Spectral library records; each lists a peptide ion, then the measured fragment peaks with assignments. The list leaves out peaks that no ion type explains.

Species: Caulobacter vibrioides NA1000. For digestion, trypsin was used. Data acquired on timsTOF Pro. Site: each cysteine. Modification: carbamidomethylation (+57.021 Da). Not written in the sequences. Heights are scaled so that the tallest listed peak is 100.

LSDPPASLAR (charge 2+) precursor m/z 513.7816
298.138;11.2 "b3-H2O",316.149;5.4 "b3",397.171;4.6 "int(SDPP)",429.244;5.4 "y4-NH3",440.251;5.2 "int(PASLA)",517.311;4.2 "y5",563.278;6.5 "b6-H2O",614.361;55.4 "y6"
711.413;100.0 "y7",826.446;4.3 "y8",913.474;14.7 "y9"
Probability correct: 99%

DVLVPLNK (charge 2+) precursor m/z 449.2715
215.103;3.2 "b2",261.154;14.3 "y2",325.185;11.4 "int(PLN)",328.185;10.1 "b3",374.241;3.8 "y3",471.293;100.0 "y4",553.330;1.6 "y5-NH3",570.360;31.6 "y5"
683.447;21.1 "y6"
Probability correct: 99%

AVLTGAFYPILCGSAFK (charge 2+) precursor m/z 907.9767
284.196;9.5 "b3",343.196;6.2 "int(LTGA)",377.181;3.2 "int(TGAF)",385.242;21.4 "b4",424.251;4.9 "b5-H2O",495.291;7.3 "b6-H2O",509.270;9.4 "y5",513.301;35.5 "b6"
632.380;15.9 "a7",642.368;16.5 "b7-H2O",660.368;38.0 "b7",669.305;12.4 "y6",782.388;14.2 "y7",795.441;6.6 "a8",805.414;6.7 "b8-H2O",822.926;4.2 "y15^2"
823.430;48.0 "b8",992.521;100.0 "y9",1155.591;56.2 "y10",1302.653;23.4 "y11",1373.690;9.0 "y12",1430.716;8.9 "y13",1432.721;6.2 "b14-H2O",1531.761;10.7 "y14"
1626.847;10.0 "y15-H2O"
Probability correct: 99%

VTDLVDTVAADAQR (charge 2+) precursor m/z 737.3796
298.136;5.6 "b3-H2O",315.130;5.8 "int(DAQ)",316.152;22.5 "b3",330.167;11.5 "int(TDL)",374.212;5.6 "y3",401.237;8.4 "a4",429.234;45.5 "b4",489.242;7.5 "y4"
500.310;21.4 "a5",528.304;41.1 "b5",560.283;16.1 "y5",571.303;4.1 "y11-NH3^2",615.336;3.8 "a6",625.320;5.2 "b6-H2O",631.315;100.0 "y6",643.325;12.6 "b6"
726.369;17.5 "b7-H2O",730.380;36.7 "y7",744.380;9.8 "b7",825.430;24.2 "b8-H2O",831.430;42.7 "y8",896.465;5.2 "b9-H2O",928.431;8.0 "y9-H2O",946.448;42.6 "y9"
1027.517;6.2 "y10-H2O",1045.527;33.0 "y10",1473.753;23.7 "prec"
Probability correct: 99%